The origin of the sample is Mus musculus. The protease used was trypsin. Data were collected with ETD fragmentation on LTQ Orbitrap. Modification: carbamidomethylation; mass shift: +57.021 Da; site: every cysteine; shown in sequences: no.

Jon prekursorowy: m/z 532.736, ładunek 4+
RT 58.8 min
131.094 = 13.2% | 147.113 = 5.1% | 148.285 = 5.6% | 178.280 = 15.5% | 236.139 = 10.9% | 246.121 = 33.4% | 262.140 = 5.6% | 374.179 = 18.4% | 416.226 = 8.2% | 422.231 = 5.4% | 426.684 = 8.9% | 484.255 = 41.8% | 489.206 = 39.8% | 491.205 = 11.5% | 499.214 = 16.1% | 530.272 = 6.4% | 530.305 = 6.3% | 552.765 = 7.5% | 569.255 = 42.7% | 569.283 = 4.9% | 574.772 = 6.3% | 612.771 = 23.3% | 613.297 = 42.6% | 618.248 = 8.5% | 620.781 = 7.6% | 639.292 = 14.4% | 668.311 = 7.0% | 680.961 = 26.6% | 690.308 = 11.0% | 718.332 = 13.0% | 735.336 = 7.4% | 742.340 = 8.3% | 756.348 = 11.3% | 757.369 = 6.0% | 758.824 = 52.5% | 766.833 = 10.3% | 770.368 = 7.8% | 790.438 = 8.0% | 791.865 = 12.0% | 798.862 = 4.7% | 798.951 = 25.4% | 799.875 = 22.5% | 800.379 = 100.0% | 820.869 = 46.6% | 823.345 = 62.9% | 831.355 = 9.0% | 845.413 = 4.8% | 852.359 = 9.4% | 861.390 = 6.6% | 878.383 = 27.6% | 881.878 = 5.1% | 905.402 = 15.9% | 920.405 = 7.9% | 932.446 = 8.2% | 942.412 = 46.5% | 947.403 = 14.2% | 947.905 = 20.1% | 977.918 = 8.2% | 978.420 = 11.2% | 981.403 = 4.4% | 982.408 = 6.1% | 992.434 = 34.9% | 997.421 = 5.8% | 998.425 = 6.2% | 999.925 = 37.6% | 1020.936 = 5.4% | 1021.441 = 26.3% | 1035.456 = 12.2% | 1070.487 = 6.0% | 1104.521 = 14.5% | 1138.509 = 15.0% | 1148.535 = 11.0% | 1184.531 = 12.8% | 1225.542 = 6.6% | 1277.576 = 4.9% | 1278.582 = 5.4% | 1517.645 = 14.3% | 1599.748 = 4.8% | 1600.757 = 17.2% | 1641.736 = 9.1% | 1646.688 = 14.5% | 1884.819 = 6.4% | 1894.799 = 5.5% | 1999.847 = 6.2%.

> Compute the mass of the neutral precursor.
It comes to 2126.915 Da, via (m/z − 1.00728) × 4.

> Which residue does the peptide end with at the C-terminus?
K (lysine).

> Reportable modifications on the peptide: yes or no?
No, none.

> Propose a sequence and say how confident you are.
AFFTEEYSREHPEDQDK
Estimated confidence: firm, 99%

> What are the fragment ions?
- z1, 131.09
- y1, 147.11
- c2, 236.14
- z2, 246.12
- y2, 262.14
- z3, 374.18
- z7^2, 426.68
- c4, 484.26
- z4, 489.21
- z8^2, 491.21
- z9^2, 569.26
- c9^2, 574.77
- z10^2, 612.77
- c5, 613.30
- z5, 618.25
- c10^2, 639.29
- z16^3, 680.96
- c6, 742.34
- c12^2, 756.35
- z12^2, 758.82
- c13^2, 820.87
- z13^2, 823.35
- z7, 852.36
- c14^2, 878.38
- c7, 905.40
- c15^2, 942.41
- z15^2, 947.40
- z15^2+i, 947.91
- z8, 981.40
- z8+H, 982.41
- c8, 992.43
- y8, 997.42
- y8+i, 998.43
- c16^2, 999.93
- z16^2, 1020.94
- z9+H, 1138.51
- c9, 1148.54
- z10+H, 1225.54
- c10, 1277.58
- c10+i, 1278.58
- z12+H, 1517.65
- z13+H, 1646.69
- z15+H, 1894.80

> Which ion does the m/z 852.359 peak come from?
m/z 852.359: z7, the last 7 residues (HPEDQDK), charge 1+.